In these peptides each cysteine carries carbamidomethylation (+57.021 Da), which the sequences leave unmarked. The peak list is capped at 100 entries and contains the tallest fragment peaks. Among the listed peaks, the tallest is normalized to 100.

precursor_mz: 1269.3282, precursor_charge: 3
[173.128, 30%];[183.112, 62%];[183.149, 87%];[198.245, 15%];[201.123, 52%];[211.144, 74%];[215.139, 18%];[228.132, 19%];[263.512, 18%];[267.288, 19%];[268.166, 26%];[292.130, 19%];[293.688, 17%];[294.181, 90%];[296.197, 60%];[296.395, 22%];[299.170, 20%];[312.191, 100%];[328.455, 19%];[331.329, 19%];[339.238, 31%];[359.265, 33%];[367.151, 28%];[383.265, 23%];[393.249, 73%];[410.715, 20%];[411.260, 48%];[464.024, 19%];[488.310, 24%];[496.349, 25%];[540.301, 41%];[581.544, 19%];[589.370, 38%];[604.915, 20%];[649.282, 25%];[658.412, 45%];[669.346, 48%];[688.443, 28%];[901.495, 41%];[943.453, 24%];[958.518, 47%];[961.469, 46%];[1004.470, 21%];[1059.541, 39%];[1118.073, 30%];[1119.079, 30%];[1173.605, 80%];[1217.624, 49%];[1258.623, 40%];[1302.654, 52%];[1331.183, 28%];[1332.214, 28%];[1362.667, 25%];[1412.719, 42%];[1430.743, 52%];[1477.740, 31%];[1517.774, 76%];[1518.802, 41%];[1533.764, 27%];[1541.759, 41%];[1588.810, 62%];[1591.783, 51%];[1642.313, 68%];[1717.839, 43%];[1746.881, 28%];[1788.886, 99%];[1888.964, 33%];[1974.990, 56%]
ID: VTLPLTVEEYQVAQLFSVAEASKENTGGGEGIEVLK
Posterior probability: 0.99
Mods: none
Chemical formula: C169H273N41O58
Calculated mass: 3804.9673 Da
Measured neutral mass: 3804.963 Da
Order not fixed by the main ion series: V1-T2, L5-V7, Q11-V12, A13-Q14, L15-F16, S17-V18, N25-T26, G28-E30, G31-I32, V34-K36
Fragment matches: 173.128 is a(2), 183.112 is b(2)-H2O, 183.149 is int. LP-CO, 201.123 is b(2), 211.144 is int. LP, 215.139 is int. TL, 228.132 is int. QV, 292.130 is int. YQ, 294.181 is int. TLP-H2O, 296.197 is b(3)-H2O, 299.170 is int. QVA, 312.191 is int. TLP, 359.265 is y(3), 383.265 is a(4), 393.249 is b(4)-H2O, 411.260 is b(4), 488.310 is y(4), 540.301 is int. PLTVE, 658.412 is y(6), 669.346 is int. PLTVEE, 901.495 is y(9), 958.518 is y(10), 1118.073 is y(22)++, 1173.605 is y(12), 1217.624 is y(24)++, 1302.654 is y(13), 1331.183 is y(26)++, 1412.719 is y(27)++, 1430.743 is y(14), 1517.774 is y(15), 1541.759 is y(29)++, 1588.810 is y(16), 1717.839 is y(17), 1746.881 is y(33)++, 1788.886 is y(18), 1974.990 is y(20)

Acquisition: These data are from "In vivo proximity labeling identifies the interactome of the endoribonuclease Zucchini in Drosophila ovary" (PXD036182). The sample comes from Drosophila melanogaster. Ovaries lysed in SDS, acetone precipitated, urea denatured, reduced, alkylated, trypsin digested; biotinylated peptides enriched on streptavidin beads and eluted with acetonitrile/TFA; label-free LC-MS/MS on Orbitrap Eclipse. Sample conditions: material: ovary; genotype: transgenic Zucchini-TurboID; treatment: bait: Zucchini-TurboID; extract: streptavidin-enriched biotinylated peptides. Digest: trypsin. Mass spectrometer: Orbitrap Eclipse. Fragmentation method: HCD.